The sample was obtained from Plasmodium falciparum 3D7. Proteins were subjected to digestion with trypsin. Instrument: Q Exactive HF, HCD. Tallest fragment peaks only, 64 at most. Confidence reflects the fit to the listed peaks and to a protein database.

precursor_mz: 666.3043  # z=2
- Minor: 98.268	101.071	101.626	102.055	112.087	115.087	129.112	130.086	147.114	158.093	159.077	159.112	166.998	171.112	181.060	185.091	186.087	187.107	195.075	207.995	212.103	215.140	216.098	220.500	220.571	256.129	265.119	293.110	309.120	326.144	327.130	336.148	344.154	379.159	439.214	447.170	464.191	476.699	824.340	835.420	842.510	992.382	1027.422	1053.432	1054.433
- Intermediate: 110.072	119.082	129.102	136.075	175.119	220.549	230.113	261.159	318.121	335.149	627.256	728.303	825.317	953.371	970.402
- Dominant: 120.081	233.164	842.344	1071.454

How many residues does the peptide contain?
The peptide is 10 residues long.

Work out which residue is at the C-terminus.
Arginine (R).

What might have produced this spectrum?
1) FITQNTYEC(+57.02)R (0.99)

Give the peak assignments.
101.071	imm Q
102.055	imm E
112.087	imm R-NH3
120.081	imm F
129.112	imm R
136.075	imm Y
158.093	y1-NH3
175.119	y1
212.103	internal TQ-H2O
215.140	internal IT
216.098	internal NT
230.113	internal TQ
233.164	a2
261.159	b2
265.119	internal TY
318.121	y2-NH3
326.144	internal TQN-H2O
335.149	y2
344.154	internal TQN
379.159	internal NTY
447.170	y3-NH3
464.191	y3
476.699	y7-H2O^2
627.256	y4
728.303	y5
824.340	y6-H2O
825.317	y6-NH3
842.344	y6
953.371	y7-NH3
970.402	y7
1053.432	y8-H2O
1054.433	y8-NH3
1071.454	y8

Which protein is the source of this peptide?
V-type proton ATPase subunit B (VAPB, Q25691), residues 446 to 455.

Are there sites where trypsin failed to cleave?
Count: 0.